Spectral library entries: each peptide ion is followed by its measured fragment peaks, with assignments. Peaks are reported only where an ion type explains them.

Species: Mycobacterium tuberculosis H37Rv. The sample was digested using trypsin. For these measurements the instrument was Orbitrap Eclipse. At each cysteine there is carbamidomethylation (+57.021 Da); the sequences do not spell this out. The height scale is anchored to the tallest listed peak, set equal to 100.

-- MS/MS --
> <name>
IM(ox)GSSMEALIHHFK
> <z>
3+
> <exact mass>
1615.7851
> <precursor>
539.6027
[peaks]
110.07 61 = imm. H
120.08 100 = imm. F
129.10 34 = y1-H2O
130.09 11 = y1-NH3
147.11 21 = y1
197.13 27 = b2-CH4SO
261.12 8 = b2
294.18 23 = y2
341.20 8 = y5^2+
388.21 9 = int IHH
431.24 36 = y3
497.78 9 = y8^2+
559.26 12 = b6-CH4SO
568.30 41 = y4
678.84 22 = y12^2+
681.39 27 = y5
720.36 13 = y13-CH4SO^2+
752.35 22 = y13^2+
794.46 16 = y6
865.51 34 = y7
994.56 24 = y8
1212.62 9 = y10
Estimated confidence: 0.99

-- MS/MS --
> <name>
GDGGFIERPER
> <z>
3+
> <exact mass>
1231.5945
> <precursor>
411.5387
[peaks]
112.09 4 = imm. R-NH3
120.08 61 = imm. F
145.06 10 = a2
158.09 5 = y1-NH3
173.06 16 = b2
175.12 50 = y1
215.14 8 = int IE-CO
230.08 4 = b3
243.13 4 = int IE
262.12 6 = int GGF
269.09 6 = b4-H2O
279.16 23 = y4^2+
343.68 20 = y5^2+
384.19 4 = y3-NH3
400.22 53 = y6^2+
401.21 22 = y3
465.25 4 = y7-NH3^2+
473.76 41 = y7^2+
502.27 28 = y8^2+
521.77 4 = y9-H2O^2+
522.26 4 = y9-NH3^2+
530.78 100 = y9^2+
557.31 6 = y4
669.33 34 = y5-NH3
686.36 4 = y5
782.42 15 = y6-NH3
Estimated confidence: 0.99

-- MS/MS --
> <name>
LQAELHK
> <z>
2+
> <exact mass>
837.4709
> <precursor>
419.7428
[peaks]
110.07 59 = imm. H
129.10 41 = y1-H2O
130.09 25 = y1-NH3
147.11 30 = y1
225.12 21 = b2-NH3
242.15 29 = b2
266.16 38 = y2-H2O
284.17 42 = y2
354.19 32 = y6-H2O^2+
354.69 42 = y6-NH3^2+
397.26 27 = y3
597.34 100 = y5
707.39 17 = y6-H2O
708.37 59 = y6-NH3
725.39 22 = y6
Estimated confidence: 0.98

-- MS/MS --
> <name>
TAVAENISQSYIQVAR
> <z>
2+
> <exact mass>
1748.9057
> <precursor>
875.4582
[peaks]
145.10 13 = a2
173.09 19 = b2
175.12 19 = y1
246.16 10 = y2
272.16 16 = b3
315.13 11 = int AEN
325.19 6 = b4-H2O
343.20 6 = b4
345.22 8 = y3
473.28 11 = y4
569.27 5 = b6-NH3
586.28 6 = b6
586.37 7 = y5
682.33 6 = b7-NH3
699.37 9 = b7
749.43 10 = y6
836.46 26 = y7
964.52 19 = y8
1034.52 5 = y9-NH3
1051.55 100 = y9
1164.63 24 = y10
1278.68 34 = y11
1407.73 16 = y12
Estimated confidence: 0.99